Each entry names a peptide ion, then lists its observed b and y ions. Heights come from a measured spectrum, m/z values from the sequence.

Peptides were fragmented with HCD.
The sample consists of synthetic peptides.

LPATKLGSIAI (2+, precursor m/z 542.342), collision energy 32
132.102	440	y1+
203.139	569	y2+
211.144	270	b2+
282.181	70	b3+
316.223	10	y3+
383.229	40	b4+
384.734	120	b8++
441.276	30	b9++
476.795	210	b10++
485.800	999	y10++
511.324	120	b5+
573.361	40	y6+
624.408	60	b6+
681.429	40	b7+
701.456	100	y7+
768.461	390	b8+
802.503	290	y8+
873.540	460	y9+
881.545	150	b9+
952.583	140	b10+
970.593	200	y10+

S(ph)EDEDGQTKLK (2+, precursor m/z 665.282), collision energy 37
147.113	649	y1+
260.197	549	y2+
337.713	60	y6++
388.292	330	y3+
395.227	60	y7++
412.075	50	b3+
489.340	430	y4+
517.262	120	y9++
617.398	70	y5+
674.420	999	y6+
789.446	879	y7+
918.489	619	y8+
1033.516	500	y9+
1162.559	60	y10+

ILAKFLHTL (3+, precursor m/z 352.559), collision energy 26
132.102	110	y1+
227.175	150	b2+
233.150	539	y2+
315.684	20	y5++
370.208	549	y3+
379.732	589	y6++
412.263	30	b7++
415.250	999	y7++
462.787	789	b8++
471.792	979	y8++
483.293	210	y4+
573.376	90	b5+
630.361	869	y5+
758.456	549	y6+
829.493	380	y7+

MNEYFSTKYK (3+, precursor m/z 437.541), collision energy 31
147.113	250	y1+
246.091	230	b2+
270.163	30	y4++
310.176	450	y2+
313.679	100	y5++
375.133	160	b3+
387.213	260	y6++
438.271	240	y3+
468.745	120	y7++
533.266	50	y8++
538.197	20	b4+
539.319	350	y4+
590.288	80	y9++
626.351	999	y5+
773.419	889	y6+
936.483	500	y7+
1065.525	30	y8+

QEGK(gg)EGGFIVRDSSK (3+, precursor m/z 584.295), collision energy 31
147.113	260	y1+
234.145	80	y2+
258.108	120	b2+
315.130	30	b3+
321.177	330	y3+
346.190	70	y6++
402.732	80	y7++
436.204	30	y4+
476.267	70	y8++
504.777	80	y9++
533.288	779	y10++
592.305	120	y5+
597.809	999	y11++
691.373	340	y6+
718.878	140	y12++
747.389	629	y13++
802.887	160	b14++
804.457	200	y7+
811.910	160	y14++
951.526	50	y8+
1008.547	40	y9+
1065.569	100	y10+
1194.611	40	y11+

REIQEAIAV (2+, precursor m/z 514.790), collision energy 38
118.086	260	y1+
189.123	330	y2+
264.150	80	b4++
286.151	10	b2+
328.672	80	b5++
364.190	30	b6++
399.235	120	b3+
527.294	190	b4+
656.336	889	b5+
727.373	999	b6+
840.457	280	b7+
911.495	60	b8+

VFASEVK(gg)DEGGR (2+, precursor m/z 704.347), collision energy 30
175.119	30	y1+
232.140	40	y2+
247.144	709	b2+
289.162	180	y3+
318.181	210	b3+
388.188	30	y6++
405.213	50	b4+
418.204	260	y4+
437.723	110	y7++
502.244	40	y8++
533.231	410	y5+
534.256	110	b5+
545.760	260	y9++
581.278	350	y10++
633.324	20	b6+
654.813	330	y11++
775.369	709	y6+
874.438	589	y7+
990.489	20	b8+
1003.480	390	y8+
1090.512	789	y9+
1161.549	999	y10+
1308.618	70	y11+

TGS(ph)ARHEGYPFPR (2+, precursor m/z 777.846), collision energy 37
159.076	70	b2+
175.119	460	y1+
272.172	470	y2+
501.743	170	y8++
516.293	460	y4+
579.794	250	y9++
615.312	390	y10++
679.356	100	y5+
736.378	999	y6+
865.420	519	y7+
1002.479	809	y8+

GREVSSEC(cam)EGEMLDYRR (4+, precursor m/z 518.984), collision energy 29
175.119	50	y1+
214.130	10	b2+
247.645	180	y3++
265.140	40	b5++
305.159	20	y4++
343.172	50	b3+
361.701	20	y5++
373.177	20	b7++
427.221	140	y6++
442.241	170	b4+
443.529	130	y10+++
453.193	10	b8++
491.742	70	y7++
494.283	90	y3+
515.554	20	y12+++
520.253	969	y8++
529.273	190	b5+
584.774	739	y9++
616.305	240	b6+
664.790	999	y10++
729.311	190	y11++
745.348	330	b7+
772.827	90	y12++
816.343	20	y13++
905.378	40	b8+

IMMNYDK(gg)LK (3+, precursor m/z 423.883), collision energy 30
147.113	659	y1+
245.132	689	b2+
260.197	420	y2+
376.172	80	b3+
490.215	170	b4+
502.335	989	y3+
578.778	70	y8++
617.362	939	y4+
653.279	70	b5+
780.425	839	y5+
894.468	999	y6+
1025.508	230	y7+